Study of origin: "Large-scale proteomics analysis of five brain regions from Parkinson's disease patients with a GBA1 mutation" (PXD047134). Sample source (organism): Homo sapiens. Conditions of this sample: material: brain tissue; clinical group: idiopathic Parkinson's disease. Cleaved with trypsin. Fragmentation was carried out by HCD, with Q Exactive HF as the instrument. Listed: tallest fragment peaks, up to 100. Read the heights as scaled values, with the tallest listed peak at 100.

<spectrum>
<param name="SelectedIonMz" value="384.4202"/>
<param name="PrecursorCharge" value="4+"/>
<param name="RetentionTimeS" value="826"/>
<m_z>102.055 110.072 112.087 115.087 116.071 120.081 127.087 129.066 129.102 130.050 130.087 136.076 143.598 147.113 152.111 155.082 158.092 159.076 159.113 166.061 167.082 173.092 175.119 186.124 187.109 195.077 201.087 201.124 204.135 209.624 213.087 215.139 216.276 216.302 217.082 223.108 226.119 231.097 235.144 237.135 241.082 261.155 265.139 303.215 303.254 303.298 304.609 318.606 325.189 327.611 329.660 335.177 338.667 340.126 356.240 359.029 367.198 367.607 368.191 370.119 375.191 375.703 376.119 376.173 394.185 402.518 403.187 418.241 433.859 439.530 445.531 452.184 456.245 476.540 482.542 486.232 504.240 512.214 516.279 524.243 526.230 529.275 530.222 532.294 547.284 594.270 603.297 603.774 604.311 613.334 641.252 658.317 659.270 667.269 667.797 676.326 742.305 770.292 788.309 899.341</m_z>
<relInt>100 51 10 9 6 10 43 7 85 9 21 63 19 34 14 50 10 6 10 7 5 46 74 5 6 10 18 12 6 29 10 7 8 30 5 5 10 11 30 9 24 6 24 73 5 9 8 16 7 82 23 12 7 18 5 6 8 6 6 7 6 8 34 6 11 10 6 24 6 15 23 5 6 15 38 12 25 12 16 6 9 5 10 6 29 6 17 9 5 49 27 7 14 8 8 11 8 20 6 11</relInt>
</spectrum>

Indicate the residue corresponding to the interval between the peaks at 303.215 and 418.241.
The gap is 115.026, which matches aspartate (D), residue mass 115.027.

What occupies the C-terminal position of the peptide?
R (arginine).

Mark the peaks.
102.055 = imm(E) | 112.087 = imm(R-NH3) | 143.598 = y(2)-NH3²⁺ | 152.111 = y(2)²⁺ | 158.092 = y(1)-NH3 | 173.092 = a(2) | 175.119 = y(1) | 201.087 = b(2) | 209.624 = y(3)²⁺ | 265.139 = y(4)-H2O²⁺ | 303.215 = y(2) | 329.660 = y(5)-H2O²⁺ | 338.667 = y(5)²⁺ | 394.185 = y(6)-H2O²⁺ | 402.518 = y(9)³⁺ | 403.187 = y(6)²⁺ | 418.241 = y(3) | 445.531 = y(10)³⁺ | 452.184 = y(7)-NH3²⁺ | 529.275 = y(4)-H2O | 530.222 = internal EERD | 547.284 = y(4) | 594.270 = y(9)-H2O²⁺ | 658.317 = y(5)-H2O | 667.797 = y(10)²⁺ | 676.326 = y(5)

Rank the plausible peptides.
AEEERDEEEDKR (prob. 99%)